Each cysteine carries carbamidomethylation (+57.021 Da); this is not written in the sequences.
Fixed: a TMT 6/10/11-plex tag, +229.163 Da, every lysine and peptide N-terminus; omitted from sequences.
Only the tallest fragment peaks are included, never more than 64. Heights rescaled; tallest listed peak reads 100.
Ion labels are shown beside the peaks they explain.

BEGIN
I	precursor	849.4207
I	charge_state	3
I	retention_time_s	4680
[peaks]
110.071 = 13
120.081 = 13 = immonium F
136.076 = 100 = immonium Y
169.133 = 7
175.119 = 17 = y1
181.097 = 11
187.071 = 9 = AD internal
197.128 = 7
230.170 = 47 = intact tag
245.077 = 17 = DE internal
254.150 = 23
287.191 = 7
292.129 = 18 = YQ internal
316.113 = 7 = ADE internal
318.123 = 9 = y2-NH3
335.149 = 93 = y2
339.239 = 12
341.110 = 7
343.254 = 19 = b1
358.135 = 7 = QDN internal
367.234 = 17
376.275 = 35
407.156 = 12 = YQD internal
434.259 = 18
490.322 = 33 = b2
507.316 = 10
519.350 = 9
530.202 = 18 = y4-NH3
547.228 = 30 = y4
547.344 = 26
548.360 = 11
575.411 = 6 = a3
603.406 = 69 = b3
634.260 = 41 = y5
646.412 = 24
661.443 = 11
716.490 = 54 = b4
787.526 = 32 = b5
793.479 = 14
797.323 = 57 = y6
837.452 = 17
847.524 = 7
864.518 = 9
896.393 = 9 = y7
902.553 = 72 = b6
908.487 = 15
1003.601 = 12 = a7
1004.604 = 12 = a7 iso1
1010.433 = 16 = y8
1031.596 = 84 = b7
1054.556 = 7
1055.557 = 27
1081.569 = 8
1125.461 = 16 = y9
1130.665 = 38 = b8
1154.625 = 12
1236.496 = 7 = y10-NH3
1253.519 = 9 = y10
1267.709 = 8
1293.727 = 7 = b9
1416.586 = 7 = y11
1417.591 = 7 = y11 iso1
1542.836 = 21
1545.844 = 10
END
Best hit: LFLLADEVYQDNVYSPDCR (99%)
Elemental formula: C111[13C]4H173N26[15N]O36S
Precursor error: +1.6 ppm
Explained intensity: 72%
Cleavages seen: 17 of 18
Source protein: Alanine aminotransferase 2 (Gpt2, Q8BGT5)
Position in protein: 293-311
Organism: Mus musculus
Precursor neutral mass: 2545.240 Da
Residues whose order the peaks leave open: P16-D17

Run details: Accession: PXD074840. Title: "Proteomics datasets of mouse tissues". The sample material stems from Mus musculus. Sample conditions: strain: C57BL/6N; sex: male and female mixed in TMT set. Protease used: trypsin. Fragmentation was carried out by HCD, with Orbitrap Exploris 240 as the instrument.